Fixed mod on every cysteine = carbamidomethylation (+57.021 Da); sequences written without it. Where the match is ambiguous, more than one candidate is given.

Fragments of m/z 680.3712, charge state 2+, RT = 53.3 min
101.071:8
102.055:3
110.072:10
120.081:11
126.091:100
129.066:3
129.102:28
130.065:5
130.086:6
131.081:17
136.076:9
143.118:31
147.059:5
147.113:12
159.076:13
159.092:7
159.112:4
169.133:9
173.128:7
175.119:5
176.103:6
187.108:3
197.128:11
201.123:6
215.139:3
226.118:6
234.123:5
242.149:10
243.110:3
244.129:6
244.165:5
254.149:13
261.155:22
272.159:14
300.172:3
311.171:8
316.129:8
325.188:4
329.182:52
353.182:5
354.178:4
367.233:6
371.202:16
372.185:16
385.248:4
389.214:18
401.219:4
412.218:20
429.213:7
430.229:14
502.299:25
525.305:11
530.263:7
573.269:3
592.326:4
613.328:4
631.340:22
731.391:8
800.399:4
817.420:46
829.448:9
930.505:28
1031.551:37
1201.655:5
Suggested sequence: SAK(ac)TLWEIQNK, probability 60%; alternatively (ac)-SAKTLWEIQNK, probability 30%
The peaks do not settle the modification site.
Protein match: L-lactate dehydrogenase A-like 6B (LDHAL6B, Q9BYZ2)
Species: Homo sapiens
Precursor neutral mass: 1358.728 Da
Fragment ions for the first candidate: 101.071 is imm. Q, 102.055 is imm. E, 126.091 is imm. K(ac)-NH3, 129.102 is y1-H2O, 130.086 is y1-NH3, 131.081 is a2, 143.118 is imm. K(ac), 147.113 is y1, 159.076 is b2, 159.092 is imm. W, 197.128 is internal TL-H2O, 215.139 is internal TL, 242.149 is internal AK(ac), 243.110 is internal QN, 244.129 is y2-NH3, 261.155 is y2, 272.159 is b5²⁺, 300.172 is internal LW, 311.171 is b3-H2O, 316.129 is internal WE, 329.182 is b3, 371.202 is y3-H2O, 372.185 is y3-NH3, 389.214 is y3, 401.219 is internal TLW, 412.218 is b4-H2O, 429.213 is internal LWE, 430.229 is b4, 502.299 is y4, 525.305 is b5-H2O, 530.263 is internal TLWE, 592.326 is y9-H2O²⁺, 613.328 is y5-H2O, 631.340 is y5, 800.399 is y6-NH3, 817.420 is y6, 930.505 is y7, 1031.551 is y8, 1201.655 is y9

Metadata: The sample was taken from Homo sapiens. Recorded for this sample: material: ejaculated spermatozoa. Protease: trypsin. Acquired with HCD fragmentation.